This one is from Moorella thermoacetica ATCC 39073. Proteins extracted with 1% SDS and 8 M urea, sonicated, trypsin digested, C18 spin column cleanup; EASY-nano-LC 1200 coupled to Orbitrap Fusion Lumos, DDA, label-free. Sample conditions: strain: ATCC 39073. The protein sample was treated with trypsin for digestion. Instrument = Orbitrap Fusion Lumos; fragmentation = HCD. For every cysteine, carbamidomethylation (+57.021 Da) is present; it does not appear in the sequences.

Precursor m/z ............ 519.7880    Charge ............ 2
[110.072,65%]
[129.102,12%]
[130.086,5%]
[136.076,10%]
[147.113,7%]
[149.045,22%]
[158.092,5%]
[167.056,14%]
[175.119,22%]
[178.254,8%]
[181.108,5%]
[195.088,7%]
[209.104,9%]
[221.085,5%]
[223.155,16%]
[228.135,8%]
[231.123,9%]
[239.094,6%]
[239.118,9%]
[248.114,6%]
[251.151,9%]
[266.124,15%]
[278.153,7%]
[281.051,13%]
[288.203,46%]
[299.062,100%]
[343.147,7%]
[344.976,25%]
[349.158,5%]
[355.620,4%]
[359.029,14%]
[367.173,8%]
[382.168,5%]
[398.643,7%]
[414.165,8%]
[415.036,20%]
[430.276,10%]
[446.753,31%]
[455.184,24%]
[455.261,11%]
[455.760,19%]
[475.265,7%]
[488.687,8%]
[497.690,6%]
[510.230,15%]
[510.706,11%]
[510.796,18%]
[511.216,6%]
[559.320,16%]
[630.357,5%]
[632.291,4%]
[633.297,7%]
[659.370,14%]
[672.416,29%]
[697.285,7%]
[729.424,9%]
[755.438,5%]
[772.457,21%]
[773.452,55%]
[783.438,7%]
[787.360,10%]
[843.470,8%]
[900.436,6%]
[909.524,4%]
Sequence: AGHTLEVVGR [99%]
Chemical formula: C44H75N15O14 | Monoisotopic mass: 1037.5618 Da | Error: -0.3 ppm | Explained intensity: 30% | Bonds covered: 6 of 9 | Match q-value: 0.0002 | Neutral mass: 1037.561 Da | Specificity: one end was not made by the enzyme
Fragment annotation:
- 175.119: y1
- 430.276: y4
- 559.320: y5
- 773.452: y7
- 455.760: y8 2+
- 266.124: b3
- 367.173: b4
- 158.092: y1-NH3
- 755.438: y7-H2O
- 446.753: y8-H2O 2+
- 475.265: y9-H2O 2+
- 248.114: b3-H2O
- 349.158: b4-H2O
- 110.072: imm H